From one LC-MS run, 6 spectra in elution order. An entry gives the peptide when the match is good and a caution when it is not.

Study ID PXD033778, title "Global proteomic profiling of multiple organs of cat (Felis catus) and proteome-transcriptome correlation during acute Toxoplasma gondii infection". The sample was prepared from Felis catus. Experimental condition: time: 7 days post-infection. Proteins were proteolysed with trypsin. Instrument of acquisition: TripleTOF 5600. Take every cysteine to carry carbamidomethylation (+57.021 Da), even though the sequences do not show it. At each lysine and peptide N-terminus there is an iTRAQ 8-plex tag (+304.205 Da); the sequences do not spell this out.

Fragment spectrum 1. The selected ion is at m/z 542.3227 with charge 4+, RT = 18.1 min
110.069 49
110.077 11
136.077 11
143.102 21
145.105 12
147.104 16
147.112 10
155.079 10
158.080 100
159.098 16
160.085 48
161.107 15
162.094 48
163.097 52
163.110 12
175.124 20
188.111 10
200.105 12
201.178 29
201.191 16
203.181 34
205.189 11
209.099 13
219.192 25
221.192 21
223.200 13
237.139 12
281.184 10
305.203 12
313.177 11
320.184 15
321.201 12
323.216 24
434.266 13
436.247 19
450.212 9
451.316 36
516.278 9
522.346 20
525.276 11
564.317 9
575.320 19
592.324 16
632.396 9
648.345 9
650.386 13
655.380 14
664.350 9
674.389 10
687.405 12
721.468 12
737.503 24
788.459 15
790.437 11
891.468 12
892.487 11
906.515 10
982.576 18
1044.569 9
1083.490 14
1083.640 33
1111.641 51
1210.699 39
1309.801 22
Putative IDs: no peptide assigned

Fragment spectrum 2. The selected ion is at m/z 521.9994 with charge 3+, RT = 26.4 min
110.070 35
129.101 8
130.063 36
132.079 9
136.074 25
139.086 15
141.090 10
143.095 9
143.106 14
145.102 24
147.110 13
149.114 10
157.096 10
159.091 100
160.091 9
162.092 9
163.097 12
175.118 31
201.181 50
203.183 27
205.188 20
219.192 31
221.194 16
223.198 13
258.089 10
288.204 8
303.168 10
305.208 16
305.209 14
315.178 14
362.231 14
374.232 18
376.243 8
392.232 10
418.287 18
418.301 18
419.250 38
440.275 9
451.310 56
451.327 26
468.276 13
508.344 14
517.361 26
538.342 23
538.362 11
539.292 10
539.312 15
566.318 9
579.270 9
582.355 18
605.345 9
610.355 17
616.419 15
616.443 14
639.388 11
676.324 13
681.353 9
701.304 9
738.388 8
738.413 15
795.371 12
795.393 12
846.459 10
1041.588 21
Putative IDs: {"LVVVGAGGVGK": "outside chance, 25%", "something else": "favoured, 75%"}
Matched peaks: {"y1": 451.310, "y2": 508.344, "b1": 418.301, "b2": 517.361, "b3": 616.443}

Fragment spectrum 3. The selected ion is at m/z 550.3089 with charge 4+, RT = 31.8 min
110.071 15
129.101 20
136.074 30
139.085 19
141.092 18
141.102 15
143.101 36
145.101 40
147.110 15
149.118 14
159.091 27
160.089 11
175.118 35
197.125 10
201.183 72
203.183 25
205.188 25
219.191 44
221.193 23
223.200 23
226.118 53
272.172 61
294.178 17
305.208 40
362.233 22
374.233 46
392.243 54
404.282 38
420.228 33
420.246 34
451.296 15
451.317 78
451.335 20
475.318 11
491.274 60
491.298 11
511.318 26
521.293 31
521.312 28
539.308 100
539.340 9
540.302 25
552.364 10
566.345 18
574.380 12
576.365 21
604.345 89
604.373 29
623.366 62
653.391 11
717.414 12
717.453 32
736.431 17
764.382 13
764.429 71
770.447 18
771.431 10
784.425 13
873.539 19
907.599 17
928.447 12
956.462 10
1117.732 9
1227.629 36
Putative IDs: {"LWLHESSRVYGDK": "favoured, 75%", "something else": "outside chance, 25%"}
Matched peaks: {"y1": 451.317, "y2": 566.345, "y3": 623.366, "b2": 604.373, "b3": 717.453, "Imm-H": 110.071, "Imm-Y": 136.074, "Imm-W": 159.091}

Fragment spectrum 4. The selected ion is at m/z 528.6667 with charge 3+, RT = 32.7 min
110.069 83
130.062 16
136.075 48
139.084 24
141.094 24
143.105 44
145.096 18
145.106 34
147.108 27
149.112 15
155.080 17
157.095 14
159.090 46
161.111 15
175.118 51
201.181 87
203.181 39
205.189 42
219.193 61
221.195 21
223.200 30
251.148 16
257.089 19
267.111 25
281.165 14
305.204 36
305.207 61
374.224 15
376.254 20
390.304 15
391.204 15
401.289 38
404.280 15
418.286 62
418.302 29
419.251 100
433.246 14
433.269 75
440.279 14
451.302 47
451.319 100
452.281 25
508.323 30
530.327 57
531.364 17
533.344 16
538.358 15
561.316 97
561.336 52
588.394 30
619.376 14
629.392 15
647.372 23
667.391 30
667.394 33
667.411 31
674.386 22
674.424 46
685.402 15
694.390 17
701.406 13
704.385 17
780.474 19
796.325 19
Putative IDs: unassigned

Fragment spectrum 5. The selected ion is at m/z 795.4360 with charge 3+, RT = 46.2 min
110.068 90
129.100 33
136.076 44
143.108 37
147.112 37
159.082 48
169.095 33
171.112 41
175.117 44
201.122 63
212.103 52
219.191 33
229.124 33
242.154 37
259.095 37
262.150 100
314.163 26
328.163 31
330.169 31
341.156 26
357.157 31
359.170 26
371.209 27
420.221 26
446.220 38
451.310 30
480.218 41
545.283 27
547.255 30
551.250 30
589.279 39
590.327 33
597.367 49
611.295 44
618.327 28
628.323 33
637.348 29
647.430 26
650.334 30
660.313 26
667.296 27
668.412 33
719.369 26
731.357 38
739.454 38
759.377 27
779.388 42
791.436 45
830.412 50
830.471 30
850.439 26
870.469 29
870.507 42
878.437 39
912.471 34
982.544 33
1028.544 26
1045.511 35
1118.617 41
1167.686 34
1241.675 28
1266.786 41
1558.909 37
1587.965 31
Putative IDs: no confident match

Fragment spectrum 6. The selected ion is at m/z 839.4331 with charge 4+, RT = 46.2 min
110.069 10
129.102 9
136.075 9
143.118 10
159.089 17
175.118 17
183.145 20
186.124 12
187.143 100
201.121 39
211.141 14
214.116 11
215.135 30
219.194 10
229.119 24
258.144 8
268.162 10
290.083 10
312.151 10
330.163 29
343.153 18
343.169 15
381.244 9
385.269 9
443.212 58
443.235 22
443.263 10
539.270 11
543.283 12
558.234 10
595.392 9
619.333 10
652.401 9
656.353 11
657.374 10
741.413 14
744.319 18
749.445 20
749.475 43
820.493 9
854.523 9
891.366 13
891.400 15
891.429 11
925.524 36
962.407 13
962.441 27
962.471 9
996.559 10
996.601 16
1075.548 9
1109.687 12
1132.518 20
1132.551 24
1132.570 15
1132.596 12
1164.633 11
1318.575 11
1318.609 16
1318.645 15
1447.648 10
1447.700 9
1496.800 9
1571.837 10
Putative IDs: {"HEAVLAALFGEEVMEEMSEQAPGPLPLR": "probable, 90%"}
Formula: C141[13C]7H236N37[15N]O46S2; Calculated monoisotopic mass: 3353.6943 Da
Matched peaks: {"y1": 175.118, "y5": 595.392, "y6": 652.401, "y7": 749.475, "y8": 820.493, "y11": 1164.633, "b4": 741.413, "b6": 925.524, "b7": 996.559, "b10^2": 657.374, "b12": 1571.837, "Imm-H": 110.069}